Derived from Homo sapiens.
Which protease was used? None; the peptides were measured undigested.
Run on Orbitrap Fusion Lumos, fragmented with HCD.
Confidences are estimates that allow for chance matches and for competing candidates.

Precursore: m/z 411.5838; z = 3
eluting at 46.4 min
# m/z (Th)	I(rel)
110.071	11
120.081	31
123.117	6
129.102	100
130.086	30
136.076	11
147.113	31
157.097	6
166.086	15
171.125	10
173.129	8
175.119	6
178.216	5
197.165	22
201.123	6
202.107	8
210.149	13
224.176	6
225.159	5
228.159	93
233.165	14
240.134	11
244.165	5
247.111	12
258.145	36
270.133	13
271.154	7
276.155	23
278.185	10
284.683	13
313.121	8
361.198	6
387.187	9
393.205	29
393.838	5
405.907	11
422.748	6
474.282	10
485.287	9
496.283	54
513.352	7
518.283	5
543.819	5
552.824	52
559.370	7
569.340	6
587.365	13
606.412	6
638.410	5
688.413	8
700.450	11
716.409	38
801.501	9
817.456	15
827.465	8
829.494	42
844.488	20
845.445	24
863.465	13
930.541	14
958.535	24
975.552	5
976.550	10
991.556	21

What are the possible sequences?
KLFGRILEEK (0.99)

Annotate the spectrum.
120.081 → imm. F
129.102 → y1-H2O
130.086 → y1-NH3
147.113 → y1
224.176 → b2-H2O
225.159 → b2-NH3
258.145 → y2-H2O
276.155 → y2
361.198 → int FGR
387.187 → y3-H2O
405.907 → precursor-NH3^3
422.748 → y7^2
474.282 → int LFGR
496.283 → y8^2
518.283 → y4
543.819 → b9^2
552.824 → y9^2
827.465 → y7-NH3
844.488 → y7
991.556 → y8

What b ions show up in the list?
b9.